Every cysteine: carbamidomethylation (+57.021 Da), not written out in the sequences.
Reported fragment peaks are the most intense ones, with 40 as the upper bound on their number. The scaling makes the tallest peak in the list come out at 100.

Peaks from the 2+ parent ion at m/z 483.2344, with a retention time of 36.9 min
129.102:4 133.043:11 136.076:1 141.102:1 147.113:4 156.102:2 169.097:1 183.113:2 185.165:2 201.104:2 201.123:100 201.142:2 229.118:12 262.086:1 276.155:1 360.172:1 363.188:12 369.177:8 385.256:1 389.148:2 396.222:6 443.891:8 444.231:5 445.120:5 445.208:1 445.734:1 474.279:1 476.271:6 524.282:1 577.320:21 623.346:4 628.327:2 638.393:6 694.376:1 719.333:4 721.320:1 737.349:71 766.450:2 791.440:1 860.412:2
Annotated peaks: {"a2": 201.123, "y6": 737.349, "y5": 577.320, "y3": 363.188, "b2": 229.118, "imm C(cam)": 133.043, "y6++": 369.177, "y4": 476.271, "y1": 147.113, "y6-H2O": 719.333, "y1-H2O": 129.102, "b3": 389.148, "internal CT": 262.086, "y2": 276.155, "y6-H2O++": 360.172}
Peptide: DICTLSEK
Chance of being right: 0.99
Monoisotopic mass: 964.4535 Da | Error: +0.7 ppm | Explained intensity: 81% | Cleavages seen: 6 of 7 | From protein: Albumin (ALB, P02768) | Residues: 536-543 | Species: Homo sapiens | Specificity: one end was not made by the enzyme

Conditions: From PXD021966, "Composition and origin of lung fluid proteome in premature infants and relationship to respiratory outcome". Sampled organism(s): Homo sapiens. Experimental condition: material: tracheal aspirate; clinical group: intubated premature infant with lung injury. For digestion, trypsin was used. Precursors were fragmented using HCD; instrument: Q Exactive.